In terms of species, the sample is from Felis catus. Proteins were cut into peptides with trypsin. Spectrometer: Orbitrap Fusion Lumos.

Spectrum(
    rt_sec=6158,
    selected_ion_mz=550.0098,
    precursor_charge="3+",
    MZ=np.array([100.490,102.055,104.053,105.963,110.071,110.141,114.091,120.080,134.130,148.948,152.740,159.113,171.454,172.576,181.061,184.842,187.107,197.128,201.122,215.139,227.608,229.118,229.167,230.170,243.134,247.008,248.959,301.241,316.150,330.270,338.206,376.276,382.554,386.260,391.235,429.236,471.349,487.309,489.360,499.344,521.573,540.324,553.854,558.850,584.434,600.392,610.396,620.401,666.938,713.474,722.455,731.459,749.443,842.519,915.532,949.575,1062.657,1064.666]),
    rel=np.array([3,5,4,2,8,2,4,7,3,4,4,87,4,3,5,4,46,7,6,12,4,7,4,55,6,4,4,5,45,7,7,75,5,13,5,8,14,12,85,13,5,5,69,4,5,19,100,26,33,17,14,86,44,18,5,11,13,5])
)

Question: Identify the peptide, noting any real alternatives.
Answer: SVEILK(tmt)EMIK(tmt) [near certain, 99%]

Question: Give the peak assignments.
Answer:
102.055 → imm. E
104.053 → imm. M
159.113 → a2+
187.107 → b2+
201.122 → internal VE-CO
215.139 → internal EI-CO
229.118 → internal VE
230.170 → cleaved tag
243.134 → internal EI
316.150 → b3+
376.276 → y1+
429.236 → b4+
471.349 → y2-H2O+
487.309 → internal K(tmt)E
489.360 → y2+
553.854 → y5++
584.434 → internal ILK(tmt)
600.392 → internal LK(tmt)E
610.396 → y6++
620.401 → y3+
666.938 → y7++
713.474 → internal EILK(tmt)
722.455 → y8-H2O++
731.459 → y8++
749.443 → y4+

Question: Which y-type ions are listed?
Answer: y1, y2, y3, y4, y5, y6, y7 and y8.

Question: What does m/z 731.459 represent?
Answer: That peak, m/z 731.459, is y8++: the last 8 residues (EILKEMIK), charge 2+.